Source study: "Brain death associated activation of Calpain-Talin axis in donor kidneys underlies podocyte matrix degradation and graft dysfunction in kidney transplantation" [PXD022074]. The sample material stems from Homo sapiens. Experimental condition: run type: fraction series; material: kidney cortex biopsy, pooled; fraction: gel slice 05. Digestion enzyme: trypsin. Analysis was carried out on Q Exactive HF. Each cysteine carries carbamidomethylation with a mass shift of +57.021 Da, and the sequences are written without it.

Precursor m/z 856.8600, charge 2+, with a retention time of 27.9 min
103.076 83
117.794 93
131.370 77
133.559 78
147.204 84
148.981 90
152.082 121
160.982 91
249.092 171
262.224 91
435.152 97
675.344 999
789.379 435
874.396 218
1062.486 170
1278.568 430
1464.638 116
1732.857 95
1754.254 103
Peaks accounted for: 249.092 is b2+, 435.152 is b4+, 675.344 is y6+, 789.379 is y7+, 1062.486 is y9+, 1278.568 is y11+, 1464.638 is y13+
Best hit: M(+15.99)TGESECLNPSTQSR
Conf.: 0.90
Alternative assignments: none found
Formula: C65H109N21O29S2; Calculated mass: 1711.7141 Da; Explained intensity: 66%; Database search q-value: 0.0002; Source protein: STE20-like serine/threonine-protein kinase (SLK, Q9H2G2); Position in protein: 1206-1220; Species: Homo sapiens; Neutral mass: 1711.705 Da